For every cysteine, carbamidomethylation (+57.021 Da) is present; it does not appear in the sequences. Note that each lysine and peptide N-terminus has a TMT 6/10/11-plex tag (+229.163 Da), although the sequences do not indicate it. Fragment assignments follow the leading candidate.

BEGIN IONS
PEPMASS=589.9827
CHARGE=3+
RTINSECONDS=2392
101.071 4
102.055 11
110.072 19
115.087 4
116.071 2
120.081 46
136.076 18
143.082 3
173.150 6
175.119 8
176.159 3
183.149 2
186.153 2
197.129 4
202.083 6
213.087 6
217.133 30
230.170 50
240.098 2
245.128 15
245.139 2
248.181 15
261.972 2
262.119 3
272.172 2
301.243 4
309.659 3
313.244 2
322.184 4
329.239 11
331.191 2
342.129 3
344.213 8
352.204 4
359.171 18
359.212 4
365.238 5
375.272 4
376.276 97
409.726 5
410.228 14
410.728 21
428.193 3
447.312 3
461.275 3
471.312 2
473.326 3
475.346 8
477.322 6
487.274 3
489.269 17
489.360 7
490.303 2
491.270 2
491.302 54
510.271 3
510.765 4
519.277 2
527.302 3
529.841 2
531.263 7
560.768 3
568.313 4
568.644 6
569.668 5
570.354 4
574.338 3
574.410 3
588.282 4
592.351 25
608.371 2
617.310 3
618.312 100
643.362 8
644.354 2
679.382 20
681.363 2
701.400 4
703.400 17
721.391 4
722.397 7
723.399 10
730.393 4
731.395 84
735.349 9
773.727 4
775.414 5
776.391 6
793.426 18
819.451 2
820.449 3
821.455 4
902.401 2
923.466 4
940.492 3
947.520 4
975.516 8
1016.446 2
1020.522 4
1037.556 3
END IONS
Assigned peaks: 102.055 (immonium E); 120.081 (immonium F); 202.083 (int. NS); 217.133 (int. PF-28); 230.170 (whole tag); 245.128 (int. PF); 262.119 (int. FN); 301.243 (a1); 329.239 (b1); 331.191 (y4-18^2); 359.171 (int. PFN); 376.276 (y1); 461.275 (a2); 489.269 (b2); 491.302 (y2); 510.271 (y7-18^2); 510.765 (y7-17^2); 519.277 (y7^2); 574.338 (y3-18); 592.351 (y3); 618.312 (b3); 679.382 (y4); 703.400 (a4); 731.395 (b4); 775.414 (y5-18); 776.391 (y5-17); 793.426 (y5); 923.466 (y6-17); 940.492 (y6); 947.520 (a6); 975.516 (b6); 1020.522 (y7-17); 1037.556 (y7)
Peptide: VCEIPFNSTN(+0.98)K - confident, 99%
Modified residues: deamidation on N10
Elemental formula: C72[13C]8H128N16[15N]2O24S
Error: -0.9 ppm
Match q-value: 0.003
Residues whose order the peaks leave open: none

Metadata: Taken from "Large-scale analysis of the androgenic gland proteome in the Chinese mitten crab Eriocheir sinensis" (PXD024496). Organism of origin: Eriocheir sinensis. Sample details: material: androgenic gland. Digest: trypsin. Acquisition: HCD on Q Exactive HF.